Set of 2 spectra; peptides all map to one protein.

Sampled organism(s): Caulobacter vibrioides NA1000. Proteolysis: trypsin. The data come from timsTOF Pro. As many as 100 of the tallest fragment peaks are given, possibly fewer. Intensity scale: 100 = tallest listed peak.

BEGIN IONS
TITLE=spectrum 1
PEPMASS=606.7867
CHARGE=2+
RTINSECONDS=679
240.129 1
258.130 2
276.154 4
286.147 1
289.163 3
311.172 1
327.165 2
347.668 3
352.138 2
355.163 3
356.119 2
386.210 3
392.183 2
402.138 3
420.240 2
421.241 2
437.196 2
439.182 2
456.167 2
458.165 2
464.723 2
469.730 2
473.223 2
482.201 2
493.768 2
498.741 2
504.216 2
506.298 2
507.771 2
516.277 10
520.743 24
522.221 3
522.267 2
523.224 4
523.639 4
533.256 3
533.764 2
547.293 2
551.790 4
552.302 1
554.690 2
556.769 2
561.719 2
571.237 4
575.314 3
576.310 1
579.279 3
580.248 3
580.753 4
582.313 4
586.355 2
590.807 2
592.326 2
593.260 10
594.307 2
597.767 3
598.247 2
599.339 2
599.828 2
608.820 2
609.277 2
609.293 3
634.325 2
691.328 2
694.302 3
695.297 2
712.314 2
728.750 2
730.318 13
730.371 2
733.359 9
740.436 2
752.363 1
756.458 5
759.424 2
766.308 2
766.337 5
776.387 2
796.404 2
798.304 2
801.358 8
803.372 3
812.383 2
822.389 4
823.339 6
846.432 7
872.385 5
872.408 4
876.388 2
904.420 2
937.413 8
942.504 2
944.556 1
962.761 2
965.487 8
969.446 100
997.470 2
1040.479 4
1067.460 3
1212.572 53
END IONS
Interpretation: TAAPAAHAMDEK
P(correct): 99%
Explained peaks:
m/z 276.154: y2+
m/z 311.172: int(AAPA)
m/z 392.183: y7-H2O++
m/z 504.216: y4-H2O+
m/z 520.743: y10++
m/z 522.221: y4+
m/z 593.260: y5+
m/z 712.314: y6-H2O+
m/z 730.318: y6+
m/z 801.358: y7+
m/z 822.389: b9+
m/z 872.385: y8+
m/z 937.413: b10+
m/z 969.446: y9+
m/z 1040.479: y10+

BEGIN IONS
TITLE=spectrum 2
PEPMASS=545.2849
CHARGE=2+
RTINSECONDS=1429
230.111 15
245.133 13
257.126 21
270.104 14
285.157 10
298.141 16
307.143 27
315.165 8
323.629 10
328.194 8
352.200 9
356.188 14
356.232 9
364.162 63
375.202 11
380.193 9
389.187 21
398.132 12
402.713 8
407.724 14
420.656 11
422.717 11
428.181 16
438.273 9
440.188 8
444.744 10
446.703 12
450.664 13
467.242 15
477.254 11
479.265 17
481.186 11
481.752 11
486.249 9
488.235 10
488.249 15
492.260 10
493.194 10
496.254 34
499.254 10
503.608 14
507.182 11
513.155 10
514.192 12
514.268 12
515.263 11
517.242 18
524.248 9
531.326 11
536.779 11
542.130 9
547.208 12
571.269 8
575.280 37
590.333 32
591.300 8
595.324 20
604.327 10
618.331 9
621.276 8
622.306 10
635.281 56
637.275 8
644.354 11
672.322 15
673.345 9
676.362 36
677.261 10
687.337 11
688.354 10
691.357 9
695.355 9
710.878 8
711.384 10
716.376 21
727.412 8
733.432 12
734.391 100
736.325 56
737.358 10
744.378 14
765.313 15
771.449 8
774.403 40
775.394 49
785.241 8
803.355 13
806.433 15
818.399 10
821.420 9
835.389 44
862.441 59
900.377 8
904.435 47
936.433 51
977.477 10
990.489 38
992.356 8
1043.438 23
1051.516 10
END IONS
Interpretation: VGAGAGSLIGC(cam)K
P(correct): 90%
Explained peaks:
m/z 285.157: b4+
m/z 307.143: y2+
m/z 328.194: a5+
m/z 356.188: b5+
m/z 364.162: y3+
m/z 422.717: y9-H2O++
m/z 467.242: y10++
m/z 477.254: y4+
m/z 536.779: parent-NH3++
m/z 590.333: y5+
m/z 595.324: b8-H2O+
m/z 716.376: y7-H2O+
m/z 734.391: y7+
m/z 862.441: y9+
m/z 990.489: y11+

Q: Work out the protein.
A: SH3 domain protein (CCNA_03169, A0A0H3CAX6).

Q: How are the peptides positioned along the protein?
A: TAAPAAHAMDEK (28-39), VGAGAGSLIGCK (86-97).

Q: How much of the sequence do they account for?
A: 24 of 194 residues covered (12%).